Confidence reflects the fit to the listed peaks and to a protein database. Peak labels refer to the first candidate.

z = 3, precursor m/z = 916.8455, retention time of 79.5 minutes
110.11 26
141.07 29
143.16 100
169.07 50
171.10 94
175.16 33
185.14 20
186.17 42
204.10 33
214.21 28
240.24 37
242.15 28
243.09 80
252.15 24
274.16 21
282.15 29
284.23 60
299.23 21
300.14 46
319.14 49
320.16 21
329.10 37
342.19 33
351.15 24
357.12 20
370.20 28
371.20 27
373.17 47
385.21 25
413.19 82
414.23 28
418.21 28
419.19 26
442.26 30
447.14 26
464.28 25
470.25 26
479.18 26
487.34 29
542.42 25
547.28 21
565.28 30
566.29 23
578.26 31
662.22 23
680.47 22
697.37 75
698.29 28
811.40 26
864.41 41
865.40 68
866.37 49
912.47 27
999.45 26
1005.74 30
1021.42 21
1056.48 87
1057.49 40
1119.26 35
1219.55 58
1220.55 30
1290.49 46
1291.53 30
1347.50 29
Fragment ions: y1 = 175.16; y2 = 274.16; y3 = 373.17; y6 = 697.37; y7 = 811.40; y8 = 912.47; y9 = 999.45; y10 = 1056.48; y11 = 1219.55; y12 = 1290.49; y18²⁺ = 1005.74; y21²⁺ = 1119.26; b2 = 171.10; b3 = 284.23; b4 = 413.19; b8²⁺ = 370.20; y4-NH3 = 470.25; b6-H2O = 565.28; a4 = 385.21; immonium H = 110.11; b4+i = 414.23; y6+i = 698.29; y10+i = 1057.49; y11+i = 1220.55; y12+i = 1291.53
Candidate: AVLEVAGVHNVLAK(+57.02)AYGSTNPINVVR, 0.50; AVLEVAGVH(+57.02)NVLAKAYGSTNPINVVR, 0.20; something else, 0.30
Observed mass: 2747.515 Da

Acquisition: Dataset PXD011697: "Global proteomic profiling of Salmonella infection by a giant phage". The material is from Salmonella phage SPN3US. Sample conditions: material: cells; medium: M9CA medium with glucose. The enzyme used for digestion was trypsin. Measurements were performed with Orbitrap Fusion Lumos as the instrument. Fragment m/z values are accurate only to about 0.5.